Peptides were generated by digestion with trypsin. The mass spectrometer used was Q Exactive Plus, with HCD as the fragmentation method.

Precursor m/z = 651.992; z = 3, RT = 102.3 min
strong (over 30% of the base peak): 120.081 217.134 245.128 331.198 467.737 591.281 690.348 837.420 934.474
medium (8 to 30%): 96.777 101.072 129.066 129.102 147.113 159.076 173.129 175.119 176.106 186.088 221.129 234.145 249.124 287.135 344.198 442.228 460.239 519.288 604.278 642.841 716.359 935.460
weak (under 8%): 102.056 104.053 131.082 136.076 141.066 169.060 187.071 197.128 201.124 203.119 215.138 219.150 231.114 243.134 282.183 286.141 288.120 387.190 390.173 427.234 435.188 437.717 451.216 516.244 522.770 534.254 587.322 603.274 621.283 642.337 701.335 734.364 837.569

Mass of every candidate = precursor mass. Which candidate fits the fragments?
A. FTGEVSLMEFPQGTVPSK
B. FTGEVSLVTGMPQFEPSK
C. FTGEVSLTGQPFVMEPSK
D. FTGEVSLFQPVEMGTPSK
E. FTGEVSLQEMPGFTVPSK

(C)
Matches (b and y ions) = 8 for A, 10 for B, 14 for C, 8 for D and 8 for E.

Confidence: confident, 99%
Marked peaks: Q immonium (101.072), E immonium (102.056), M immonium (104.053), F immonium (120.081), y1-H2O (129.102), int. TG-CO (131.082), int. TG-H2O (141.066), y1 (147.113), int. TG (159.076), int. GE-H2O (169.060), int. SL-CO (173.129), int. GQ (186.088), int. GE (187.071), int. LT-H2O (197.128), int. SL (201.124), int. LT (215.138), int. PF-CO (217.134), a2 (221.129), b2-H2O (231.114), y2 (234.145), int. PF (245.128), b2 (249.124), int. GEV (286.141), y5-H2O(2+) (287.135), int. TGE (288.120), y3 (331.198), int. PFV (344.198), int. TGEV (387.190), b4 (435.188), y4-H2O (442.228), y4 (460.239), y8(2+) (467.737), b5-H2O (516.244), y9-H2O(2+) (522.770), b5 (534.254), y5 (591.281), b6-H2O (603.274), int. PFVME (604.278), b6 (621.283), y6 (690.348), int. PFVMEP (701.335), b7-H2O (716.359), b7 (734.364), y7 (837.420), y8 (934.474)